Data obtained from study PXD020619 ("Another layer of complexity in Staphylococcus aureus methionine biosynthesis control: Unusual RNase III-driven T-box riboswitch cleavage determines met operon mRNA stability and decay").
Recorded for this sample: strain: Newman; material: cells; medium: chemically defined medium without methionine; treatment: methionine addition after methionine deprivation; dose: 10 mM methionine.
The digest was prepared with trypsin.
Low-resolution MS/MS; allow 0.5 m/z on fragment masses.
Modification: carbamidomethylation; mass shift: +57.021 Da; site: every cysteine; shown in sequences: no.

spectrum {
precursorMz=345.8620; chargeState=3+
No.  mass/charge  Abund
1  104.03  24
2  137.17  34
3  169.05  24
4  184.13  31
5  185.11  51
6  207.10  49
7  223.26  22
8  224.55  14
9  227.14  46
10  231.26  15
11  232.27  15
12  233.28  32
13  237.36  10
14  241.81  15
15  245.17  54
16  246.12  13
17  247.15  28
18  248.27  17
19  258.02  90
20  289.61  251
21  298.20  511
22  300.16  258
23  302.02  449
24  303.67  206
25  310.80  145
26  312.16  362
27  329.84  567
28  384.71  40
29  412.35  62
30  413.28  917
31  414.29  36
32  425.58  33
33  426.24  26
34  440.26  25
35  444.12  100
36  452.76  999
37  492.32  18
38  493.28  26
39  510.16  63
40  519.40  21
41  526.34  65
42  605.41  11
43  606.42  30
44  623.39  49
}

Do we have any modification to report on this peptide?
Yes. Reportable: a heavy SILAC label on K2 and a heavy SILAC label on R8.

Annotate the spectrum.
- 185.11: y1
- 300.16: y2
- 413.28: y3
- 207.10: y3++
- 526.34: y4
- 384.71: y6++
- 452.76: y7++
- 623.39: b5
- 312.16: b5++
- 426.24: b7++
- 493.28: b4-NH3
- 444.12: y7-H2O++ or y7-NH3++
- 414.29: y3 M+1

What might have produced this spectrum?
MK[+8.0142]NQLIDR[+10.0083]
Match probability: 99%

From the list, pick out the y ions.
y1, y2, y3, y4, y6 and y7.

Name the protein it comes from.
Peptidase T (pepT, A6QF52), residues 1 to 8.